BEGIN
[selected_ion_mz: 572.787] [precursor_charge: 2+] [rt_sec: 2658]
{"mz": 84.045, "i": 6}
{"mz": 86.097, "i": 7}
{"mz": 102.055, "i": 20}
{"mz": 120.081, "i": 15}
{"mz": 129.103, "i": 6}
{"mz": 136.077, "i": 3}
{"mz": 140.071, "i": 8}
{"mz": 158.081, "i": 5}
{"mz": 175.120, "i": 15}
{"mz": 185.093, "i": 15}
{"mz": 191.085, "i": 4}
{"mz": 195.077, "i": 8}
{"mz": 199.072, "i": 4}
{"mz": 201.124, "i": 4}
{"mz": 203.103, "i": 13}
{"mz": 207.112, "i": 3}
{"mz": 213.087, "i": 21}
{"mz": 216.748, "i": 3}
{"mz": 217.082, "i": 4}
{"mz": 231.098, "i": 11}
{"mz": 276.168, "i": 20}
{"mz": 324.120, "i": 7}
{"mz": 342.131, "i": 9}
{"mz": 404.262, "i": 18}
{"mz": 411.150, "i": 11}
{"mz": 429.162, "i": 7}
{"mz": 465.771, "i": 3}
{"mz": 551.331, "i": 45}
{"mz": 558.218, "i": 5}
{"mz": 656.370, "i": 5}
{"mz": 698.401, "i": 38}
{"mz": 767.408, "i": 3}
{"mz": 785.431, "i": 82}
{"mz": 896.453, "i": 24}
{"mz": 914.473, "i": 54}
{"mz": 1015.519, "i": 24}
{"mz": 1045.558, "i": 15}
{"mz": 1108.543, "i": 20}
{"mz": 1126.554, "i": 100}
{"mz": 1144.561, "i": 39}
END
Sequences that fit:
1) ETESFFKTR | 99%
Modified residues: none
Chemical formula: C51H77N13O17
Calculated monoisotopic mass: 1143.5560 Da
Bonds covered: 8 of 8
Protein match: Intermediate filament family orphan 2 (IFFO2, Q5TF58)
Residues: 419-427
Organism: Homo sapiens
Neutral mass: 1143.559 Da
What each peak is: 84.045: immonium E-H2O; 102.055: a1+; 120.081: immonium F; 175.120: y1+; 199.072: internal ES-H2O; 203.103: a2+; 213.087: b2-H2O+; 217.082: internal ES; 231.098: b2+; 276.168: y2+; 342.131: b3-H2O+; 404.262: y3+; 429.162: b4-H2O+; 551.331: y4+; 698.401: y5+; 785.431: y6+; 914.473: y7+; 1015.519: y8+; 1144.561: p+

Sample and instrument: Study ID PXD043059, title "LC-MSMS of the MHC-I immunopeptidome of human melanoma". The specimen is from Homo sapiens. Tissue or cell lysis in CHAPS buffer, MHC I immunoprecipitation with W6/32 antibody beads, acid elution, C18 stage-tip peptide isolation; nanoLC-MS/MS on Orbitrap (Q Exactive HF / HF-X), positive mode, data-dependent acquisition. Recorded for this sample: extract: MHC class I immunoprecipitated peptides. The peptides were measured without protease digestion.